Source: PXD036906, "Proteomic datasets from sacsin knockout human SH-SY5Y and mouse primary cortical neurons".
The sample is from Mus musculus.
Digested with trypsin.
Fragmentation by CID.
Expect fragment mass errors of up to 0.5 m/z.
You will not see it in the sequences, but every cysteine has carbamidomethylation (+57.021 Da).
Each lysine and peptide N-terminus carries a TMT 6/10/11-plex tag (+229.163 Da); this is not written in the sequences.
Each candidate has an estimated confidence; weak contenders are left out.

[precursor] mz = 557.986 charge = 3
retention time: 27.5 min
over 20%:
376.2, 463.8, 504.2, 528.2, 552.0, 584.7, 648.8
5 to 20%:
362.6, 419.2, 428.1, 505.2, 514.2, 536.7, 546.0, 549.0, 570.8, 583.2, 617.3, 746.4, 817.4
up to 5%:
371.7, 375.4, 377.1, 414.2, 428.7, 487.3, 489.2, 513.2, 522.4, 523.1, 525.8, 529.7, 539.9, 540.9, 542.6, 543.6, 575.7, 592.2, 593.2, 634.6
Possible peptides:
* NSHSSIAEIQK | confident, 99%
Modified residues: only the fixed ones
Molecular formula: C66[13C]8H124N18[15N]2O23
Theoretical neutral mass: 1670.9357 Da
Cleavages seen: 6 of 10
Protein match: Vacuolar protein sorting-associated protein 37A (Vps37a, Q8CHS8)
Protein positions: 38-48
Organism: Mus musculus
Labelled peaks: 528.2 -> b8^2, 584.7 -> b9^2, 504.2 -> y2, 648.8 -> b10^2, 552.0 -> prec-H2O^3, 376.2 -> y1, 463.8 -> b7^2, 617.3 -> y3, 746.4 -> y4, 419.2 -> b6-H2O^2, 428.1 -> b6^2, 817.4 -> y5, 505.2 -> y2 iso1, 377.1 -> y1 iso1, 371.7 -> b5^2, 487.3 -> y2-NH3